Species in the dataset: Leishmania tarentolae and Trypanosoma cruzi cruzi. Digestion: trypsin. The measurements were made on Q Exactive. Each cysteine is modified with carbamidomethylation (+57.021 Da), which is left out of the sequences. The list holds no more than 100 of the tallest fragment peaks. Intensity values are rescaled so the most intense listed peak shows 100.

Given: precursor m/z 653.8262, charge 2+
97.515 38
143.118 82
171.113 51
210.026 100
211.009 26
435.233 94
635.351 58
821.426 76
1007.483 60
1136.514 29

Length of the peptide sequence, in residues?
Its length is 11 residues.

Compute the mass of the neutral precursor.
1305.638 Da. Working: subtract the proton mass 1.00728 from the m/z, then multiply by 2.

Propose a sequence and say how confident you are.
* GLEGEWTVPYR (very strong, 99%)

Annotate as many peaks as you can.
143.12 (a2); 171.11 (b2); 435.23 (y3); 635.35 (y5); 821.43 (y6); 1007.48 (y8)

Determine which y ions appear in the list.
y3, y5, y6 and y8.

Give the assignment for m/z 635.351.
At m/z 635.351 the ion is y5, which denotes the last 5 residues (TVPYR), charge 1+.